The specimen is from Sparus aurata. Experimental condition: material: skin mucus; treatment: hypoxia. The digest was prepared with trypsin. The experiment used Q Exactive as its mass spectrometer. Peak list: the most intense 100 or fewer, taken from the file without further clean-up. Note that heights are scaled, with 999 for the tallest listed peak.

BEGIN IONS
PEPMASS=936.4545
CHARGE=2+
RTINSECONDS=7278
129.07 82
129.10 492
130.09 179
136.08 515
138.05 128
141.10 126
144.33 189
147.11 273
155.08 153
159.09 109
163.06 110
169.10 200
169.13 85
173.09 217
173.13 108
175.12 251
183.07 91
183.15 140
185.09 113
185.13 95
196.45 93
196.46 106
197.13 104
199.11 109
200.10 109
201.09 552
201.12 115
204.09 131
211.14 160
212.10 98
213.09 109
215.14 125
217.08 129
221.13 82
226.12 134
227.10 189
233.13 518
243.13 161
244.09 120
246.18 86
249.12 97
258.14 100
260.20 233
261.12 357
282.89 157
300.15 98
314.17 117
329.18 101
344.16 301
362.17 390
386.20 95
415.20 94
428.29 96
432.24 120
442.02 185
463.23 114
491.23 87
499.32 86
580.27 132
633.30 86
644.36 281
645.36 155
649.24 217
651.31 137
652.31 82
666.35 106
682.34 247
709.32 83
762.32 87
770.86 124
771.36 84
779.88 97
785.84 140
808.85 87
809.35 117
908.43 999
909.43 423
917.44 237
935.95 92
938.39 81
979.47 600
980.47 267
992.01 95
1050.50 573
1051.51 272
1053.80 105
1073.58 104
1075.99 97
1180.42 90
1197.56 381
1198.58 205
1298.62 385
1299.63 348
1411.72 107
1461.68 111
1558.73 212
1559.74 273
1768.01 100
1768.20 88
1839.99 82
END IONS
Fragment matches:
ion	m/z
y1 +K	147.11
y2 +L	260.20
y4 +GD	432.24
y6 +SY	682.34
y8 +PE	908.43
y9 +A	979.47
y10 +A	1050.50
y11 +F	1197.56
y12 +T	1298.62
y13 +Y	1461.68
y14 +P	1558.73
y14++	779.88
b2 +AE	201.09
b3 +L	314.17
y1-H2O	129.10
y1-NH3	130.09
y14-H2O++	770.86
b2-H2O	183.07
a2	173.09
int PYT-H2O	344.16
int PYT	362.17
int PYTFA	580.27
int PESYGD	649.24
int PYTFAA	651.31
immonium Y	136.08
int PYTFAA 13C	652.31
y14-H2O++ 13C	771.36
y8 13C	909.43
y9 13C	980.47
y10 13C	1051.51
y11 13C	1198.58
y12 13C	1299.63
y14 13C	1559.74
Assignment: AELPYTFAAPESYGDLK
Posterior probability: 99%
PTMs: none; Molecular formula: C87H126N18O28; Calculated mass: 1870.8989 Da; Explained intensity: 53%; Cleavages seen: 12 of 16; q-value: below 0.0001; Measured neutral mass: 1870.894 Da; Stretches of unproven order: A1-E2, P10-E11, S12-Y13, G14-D15